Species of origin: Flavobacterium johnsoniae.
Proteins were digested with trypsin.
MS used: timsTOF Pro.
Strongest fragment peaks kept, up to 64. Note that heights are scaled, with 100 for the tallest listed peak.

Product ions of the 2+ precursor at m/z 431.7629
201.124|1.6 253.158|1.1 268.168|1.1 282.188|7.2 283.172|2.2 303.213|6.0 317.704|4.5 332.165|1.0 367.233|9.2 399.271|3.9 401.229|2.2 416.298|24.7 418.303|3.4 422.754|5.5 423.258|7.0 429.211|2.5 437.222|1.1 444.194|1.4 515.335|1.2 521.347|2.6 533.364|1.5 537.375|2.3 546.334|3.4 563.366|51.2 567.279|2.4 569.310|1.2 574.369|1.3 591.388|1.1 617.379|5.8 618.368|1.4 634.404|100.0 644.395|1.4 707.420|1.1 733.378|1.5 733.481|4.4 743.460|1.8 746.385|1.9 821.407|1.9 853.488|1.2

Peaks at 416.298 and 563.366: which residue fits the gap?
A gap of 147.068 fits phenylalanine (F), residue mass 147.068.

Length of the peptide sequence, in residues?
7 residues.

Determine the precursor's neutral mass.
Multiplying (m/z − 1.00728) by 2 gives a neutral mass of 861.511 Da.

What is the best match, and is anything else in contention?
EVAFLKR
Assignment confidence: near certain

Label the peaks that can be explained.
mz,ion
201.124,a_2+
282.188,y_4++
303.213,y_2+
317.704,y_5++
367.233,y_6++
399.271,y_3-NH3+
416.298,y_3+
422.754,precursor-H2O++
429.211,b_4-H2O+
546.334,y_4-NH3+
563.366,y_4+
617.379,y_5-NH3+
634.404,y_5+
733.481,y_6+